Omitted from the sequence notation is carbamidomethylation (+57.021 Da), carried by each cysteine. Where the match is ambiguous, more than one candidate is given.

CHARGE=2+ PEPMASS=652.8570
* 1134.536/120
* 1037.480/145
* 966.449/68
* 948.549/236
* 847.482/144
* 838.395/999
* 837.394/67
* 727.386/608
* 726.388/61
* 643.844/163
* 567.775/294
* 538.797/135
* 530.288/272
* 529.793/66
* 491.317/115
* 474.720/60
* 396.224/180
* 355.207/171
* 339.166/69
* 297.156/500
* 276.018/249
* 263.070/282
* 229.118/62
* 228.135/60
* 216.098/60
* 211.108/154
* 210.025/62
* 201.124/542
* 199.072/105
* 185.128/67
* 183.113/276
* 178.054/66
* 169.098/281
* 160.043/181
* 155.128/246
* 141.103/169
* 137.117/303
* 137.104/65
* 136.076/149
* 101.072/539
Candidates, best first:
#1 EVQTNELK(+8)AEK(+8) | 99%
Cleavages seen: 6 of 10
Source protein: Band 4.1-like protein 2 (EPB41L2, O43491)
Residues: 196-206
Residues the ladder does not order: E1-V2, N5-L7, A9-E10
Ion assignments: 101.072 imm Q, 137.117 y1-H2O, 155.128 y1, 201.124 a2, 211.108 b2-H2O, 229.118 b2, 339.166 b3-H2O, 355.207 y3, 491.317 y4, 529.793 y9-H2O++, 530.288 y9-NH3++, 538.797 y9++, 643.844 precursor-H2O++, 847.482 y7, 948.549 y8

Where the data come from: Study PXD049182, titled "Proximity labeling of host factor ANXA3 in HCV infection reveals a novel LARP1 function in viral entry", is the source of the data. Sample details: organism: Homo sapiens; hepatitis C virus; strain: Huh7.5; material: cell lysate streptavidin pull-down; extract: biotinylated proteins, streptavidin enrichment, in-gel trypsin digest. Peptides were produced with trypsin as the protease. The peptide ions were fragmented by HCD; the mass spectrometer was Q Exactive.